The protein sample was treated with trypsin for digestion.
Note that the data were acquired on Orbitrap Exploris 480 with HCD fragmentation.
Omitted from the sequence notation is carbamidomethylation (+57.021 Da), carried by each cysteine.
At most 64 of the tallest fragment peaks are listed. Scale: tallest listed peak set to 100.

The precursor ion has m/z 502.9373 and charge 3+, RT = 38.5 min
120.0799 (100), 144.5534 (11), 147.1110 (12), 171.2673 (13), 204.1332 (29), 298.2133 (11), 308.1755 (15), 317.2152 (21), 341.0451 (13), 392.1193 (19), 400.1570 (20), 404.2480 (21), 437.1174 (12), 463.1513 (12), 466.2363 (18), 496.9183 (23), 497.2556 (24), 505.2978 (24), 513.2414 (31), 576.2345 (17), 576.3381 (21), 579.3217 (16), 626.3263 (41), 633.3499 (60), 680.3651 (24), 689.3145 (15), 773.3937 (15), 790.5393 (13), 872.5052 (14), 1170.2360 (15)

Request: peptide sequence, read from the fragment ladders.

The 3+ precursor at m/z 502.9373 corresponds to a neutral mass of 1505.790 Da.

Reading from the C-terminal end, the y series starts at water plus a proton (19.018):
y1 147.1110: +128.0932 = K
y2 204.1332: +57.0222 = G
y3 317.2152: +113.0820 = L/I
y4 404.2480: +87.0328 = S
y5 505.2978: +101.0498 = T
y6 576.3381: +71.0403 = A
y7 633.3499: +57.0118 = G
The whole peptide (MH+) lies 873.45 above the last y ion, matching an unresolved gap

b series, read from the N-terminus, starting from a proton (1.007):
b(n) 400.1570: +399.1497 = an unresolved gap
b(n) 513.2414: +113.0844 = L/I
b(n) 626.3263: +113.0849 = L/I
b(n) 773.3937: +147.0674 = F

b 773.3937 plus y 633.3499 differs from the neutral mass plus two protons by 101.06 = T

Putting the steps together: [gap 399.1497]LLFTGATSLGK. This is not a full sequence. L is written for L/I.

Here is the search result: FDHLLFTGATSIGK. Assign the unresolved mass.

The gap of 399.1497 is FDH, calculated 399.154.
The whole peptide comes to 1505.788 Da, against 1505.790 measured.

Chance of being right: 99%
Identified fragments: Imm-F at 120.0799, y7 at 633.3499, b5 at 626.3263, b4 at 513.2414, y2 at 204.1332, precursor-17^3 at 497.2556, y13^2 at 680.3651, y5 at 505.2978, y3 at 317.2152, y6 at 576.3381, y4 at 404.2480, b3 at 400.1570, b8^2 at 466.2363, b6 at 773.3937, y7-18^2 at 308.1755, y1 at 147.1110